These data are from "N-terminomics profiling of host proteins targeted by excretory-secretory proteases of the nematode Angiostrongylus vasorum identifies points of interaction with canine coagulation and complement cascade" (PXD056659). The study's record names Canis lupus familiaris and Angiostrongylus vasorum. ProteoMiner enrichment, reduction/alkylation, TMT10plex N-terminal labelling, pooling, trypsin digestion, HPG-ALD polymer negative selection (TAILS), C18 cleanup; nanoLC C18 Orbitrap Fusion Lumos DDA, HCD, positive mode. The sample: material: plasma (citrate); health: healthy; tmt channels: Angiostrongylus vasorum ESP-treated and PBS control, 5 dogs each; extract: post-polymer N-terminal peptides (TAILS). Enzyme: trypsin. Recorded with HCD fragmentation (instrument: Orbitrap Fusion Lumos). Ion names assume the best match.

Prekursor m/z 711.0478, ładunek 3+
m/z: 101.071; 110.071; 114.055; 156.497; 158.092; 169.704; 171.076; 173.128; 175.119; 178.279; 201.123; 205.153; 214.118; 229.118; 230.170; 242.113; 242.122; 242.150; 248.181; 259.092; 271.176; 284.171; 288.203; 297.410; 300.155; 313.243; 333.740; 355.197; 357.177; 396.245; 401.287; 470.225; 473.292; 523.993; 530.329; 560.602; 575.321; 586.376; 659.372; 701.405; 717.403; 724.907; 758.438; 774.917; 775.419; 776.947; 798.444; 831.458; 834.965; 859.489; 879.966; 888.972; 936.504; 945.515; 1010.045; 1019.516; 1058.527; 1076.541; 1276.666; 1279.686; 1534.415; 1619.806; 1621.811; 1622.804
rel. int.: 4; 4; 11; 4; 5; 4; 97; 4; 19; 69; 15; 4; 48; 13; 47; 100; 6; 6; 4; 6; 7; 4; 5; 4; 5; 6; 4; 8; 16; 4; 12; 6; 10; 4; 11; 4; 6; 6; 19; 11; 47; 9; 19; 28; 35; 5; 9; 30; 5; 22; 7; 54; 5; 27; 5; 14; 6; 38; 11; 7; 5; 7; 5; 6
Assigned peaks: {"114.055": "b1", "158.092": "y1-NH3", "171.076": "b2", "173.128": "int(TV-CO)", "175.119": "y1", "201.123": "int(TV)", "214.118": "a3", "229.118": "int(LD)", "230.170": "cleaved tag", "242.113": "b3", "242.150": "int(GAL)", "259.092": "int(EE)", "271.176": "y2-NH3", "288.203": "y2", "300.155": "int(ALD)", "355.197": "b4", "357.177": "int(GALD)", "401.287": "y3", "470.225": "b5", "473.292": "int(DK(+229.16))", "530.329": "y4", "575.321": "int(K(+229.16)GC(+57.02))", "586.376": "int(LDK(+229.16))", "659.372": "y5", "701.405": "int(DLDK(+229.16))", "717.403": "y10++", "758.438": "y6", "774.917": "y11++", "775.419": "y11++ isotope", "831.458": "y12++", "859.489": "y7", "879.966": "y13-H2O++", "888.972": "y13++", "936.504": "y14-H2O++", "945.515": "y14++", "1019.516": "y8", "1058.527": "y9-H2O", "1076.541": "y9"}
Candidate sequences:
- (+42.01)-AGALDLDK(+229.16)GC(+57.02)TVEELLR: 99%
PTMs: acetylation on the N-terminus, a TMT 6/10/11-plex tag on K8 and carbamidomethylation on C10
Theoretical neutral mass: 2130.1194 Da
Precursor mass error: +1.0 ppm
Explained intensity: 80%
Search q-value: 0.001
Measured neutral mass: 2130.122 Da
Order taken from the database: none